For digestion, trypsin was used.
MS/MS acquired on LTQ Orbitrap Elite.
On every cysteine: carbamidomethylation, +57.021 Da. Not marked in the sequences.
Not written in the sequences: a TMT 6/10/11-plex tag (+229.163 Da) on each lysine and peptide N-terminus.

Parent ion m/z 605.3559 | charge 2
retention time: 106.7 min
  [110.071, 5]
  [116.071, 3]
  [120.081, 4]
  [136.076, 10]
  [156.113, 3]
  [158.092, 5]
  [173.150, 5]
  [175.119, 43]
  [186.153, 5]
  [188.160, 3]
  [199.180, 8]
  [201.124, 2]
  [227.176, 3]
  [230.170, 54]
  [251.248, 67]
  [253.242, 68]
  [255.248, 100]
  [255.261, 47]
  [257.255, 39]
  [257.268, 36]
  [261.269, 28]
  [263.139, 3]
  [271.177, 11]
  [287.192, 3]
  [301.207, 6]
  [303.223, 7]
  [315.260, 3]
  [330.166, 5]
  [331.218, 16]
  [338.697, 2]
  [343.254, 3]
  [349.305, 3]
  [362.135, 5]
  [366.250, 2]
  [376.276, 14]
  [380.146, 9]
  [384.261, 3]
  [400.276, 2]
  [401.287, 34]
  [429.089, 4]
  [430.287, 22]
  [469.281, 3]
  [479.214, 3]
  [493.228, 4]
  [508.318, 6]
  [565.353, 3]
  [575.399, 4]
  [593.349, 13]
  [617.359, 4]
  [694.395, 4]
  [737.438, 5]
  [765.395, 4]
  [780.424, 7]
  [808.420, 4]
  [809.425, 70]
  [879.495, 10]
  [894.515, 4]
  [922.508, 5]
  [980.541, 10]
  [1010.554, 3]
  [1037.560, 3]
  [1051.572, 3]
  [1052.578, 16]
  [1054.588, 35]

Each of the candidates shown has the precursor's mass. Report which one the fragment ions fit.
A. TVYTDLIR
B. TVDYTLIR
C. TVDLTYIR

A, TVYTDLIR.

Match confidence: 99%
Identified fragments: [(809.425, "b5"), (230.170, "whole tag"), (175.119, "y1"), (401.287, "y3"), (430.287, "b2"), (331.218, "b1"), (593.349, "b3"), (271.177, "y2-NH3"), (879.495, "y7"), (136.076, "immonium Y"), (380.146, "int YTD"), (780.424, "y6"), (303.223, "a1"), (922.508, "b6"), (158.092, "y1-NH3"), (362.135, "int YTD-H2O"), (330.166, "int TDL"), (493.228, "int YTDL"), (694.395, "b4"), (894.515, "a6"), (617.359, "y5"), (384.261, "y3-NH3"), (565.353, "a3"), (479.214, "int VYTD")]